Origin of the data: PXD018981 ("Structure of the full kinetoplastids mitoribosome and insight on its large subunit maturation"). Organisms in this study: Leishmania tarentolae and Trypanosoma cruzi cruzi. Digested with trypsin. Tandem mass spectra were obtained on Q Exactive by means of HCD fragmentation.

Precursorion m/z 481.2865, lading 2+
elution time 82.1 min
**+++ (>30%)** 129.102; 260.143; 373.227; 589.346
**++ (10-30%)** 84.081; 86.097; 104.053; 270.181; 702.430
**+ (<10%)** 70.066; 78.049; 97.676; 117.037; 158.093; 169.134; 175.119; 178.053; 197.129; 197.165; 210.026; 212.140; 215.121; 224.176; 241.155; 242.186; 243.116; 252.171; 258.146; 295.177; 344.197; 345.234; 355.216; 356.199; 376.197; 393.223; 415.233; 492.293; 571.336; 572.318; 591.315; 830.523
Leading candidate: MKIPVFAR (99%)
Modifications: none; Theoretical neutral mass: 960.5579 Da; Precursor error: +0.6 ppm; Intensity explained: 66%; Backbone bonds with an ion: 6 of 7; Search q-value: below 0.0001; Taxon: Leishmania tarentolae; Measured neutral mass: 960.558 Da
Annotated peaks: 589.346 -> y5, 260.143 -> b2, 373.227 -> b3, 702.430 -> y6, 104.053 -> imm(M), 84.081 -> imm(K-NH3), 86.097 -> imm(L/I), 175.119 -> y1, 355.216 -> b3-H2O, 70.066 -> imm(P), 197.129 -> int PV, 572.318 -> y5-NH3, 243.116 -> b2-NH3, 376.197 -> y3-NH3, 169.134 -> int PV-CO, 344.197 -> int PVF, 393.223 -> y3, 830.523 -> y7, 356.199 -> b3-NH3, 492.293 -> y4, 345.234 -> a3, 242.186 -> int KI, 295.177 -> y5(2+), 415.233 -> int PVFA, 158.093 -> y1-NH3